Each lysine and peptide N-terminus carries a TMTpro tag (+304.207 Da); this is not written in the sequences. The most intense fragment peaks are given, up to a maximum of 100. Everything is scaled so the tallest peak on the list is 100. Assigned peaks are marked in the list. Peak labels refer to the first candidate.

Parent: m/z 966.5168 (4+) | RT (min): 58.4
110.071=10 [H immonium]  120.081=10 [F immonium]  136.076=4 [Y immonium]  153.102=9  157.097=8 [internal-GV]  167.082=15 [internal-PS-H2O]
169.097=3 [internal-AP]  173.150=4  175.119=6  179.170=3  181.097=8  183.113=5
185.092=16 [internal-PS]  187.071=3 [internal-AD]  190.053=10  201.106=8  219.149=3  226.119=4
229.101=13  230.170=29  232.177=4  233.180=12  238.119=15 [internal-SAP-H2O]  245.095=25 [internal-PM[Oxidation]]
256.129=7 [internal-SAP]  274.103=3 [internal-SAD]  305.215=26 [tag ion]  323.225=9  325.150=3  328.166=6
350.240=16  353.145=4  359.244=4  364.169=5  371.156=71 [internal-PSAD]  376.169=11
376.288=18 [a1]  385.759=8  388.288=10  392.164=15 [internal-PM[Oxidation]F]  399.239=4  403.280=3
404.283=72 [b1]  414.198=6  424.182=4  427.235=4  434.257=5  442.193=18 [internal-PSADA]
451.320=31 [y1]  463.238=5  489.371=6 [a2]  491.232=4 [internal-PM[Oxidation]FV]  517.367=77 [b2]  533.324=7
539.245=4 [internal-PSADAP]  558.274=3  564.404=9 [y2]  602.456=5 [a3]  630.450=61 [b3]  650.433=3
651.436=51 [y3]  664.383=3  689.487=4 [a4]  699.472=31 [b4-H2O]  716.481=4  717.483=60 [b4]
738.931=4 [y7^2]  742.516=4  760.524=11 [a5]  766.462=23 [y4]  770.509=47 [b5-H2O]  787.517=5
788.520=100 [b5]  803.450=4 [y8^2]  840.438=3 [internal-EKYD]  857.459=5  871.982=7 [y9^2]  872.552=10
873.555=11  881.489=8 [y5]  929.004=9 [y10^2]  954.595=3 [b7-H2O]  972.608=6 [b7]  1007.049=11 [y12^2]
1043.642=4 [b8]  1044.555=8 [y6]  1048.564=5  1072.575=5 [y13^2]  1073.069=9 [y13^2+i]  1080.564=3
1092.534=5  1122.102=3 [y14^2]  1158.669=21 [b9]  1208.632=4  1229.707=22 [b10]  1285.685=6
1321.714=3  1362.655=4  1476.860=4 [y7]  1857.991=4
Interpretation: VIISAPSADAPM[Oxidation]FVMGVNHEKYDN[Deamidated]SLK
Confidence in the match: leaning
Alternative assignments: VIISAPSADAPMFVM[Oxidation]GVNHEKYDN[Deamidated]SLK, doubtful
These differ only in where the modification sits.
Organism: Homo sapiens | Neutral mass: 3862.038 Da

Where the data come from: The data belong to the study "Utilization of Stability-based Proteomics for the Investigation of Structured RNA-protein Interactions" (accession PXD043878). Sample from Homo sapiens. Sample details: strain: LNCaP; material: nuclear lysate. The peptides result from digestion with trypsin. The peptide ions were fragmented by HCD; the mass spectrometer was Orbitrap Exploris 480.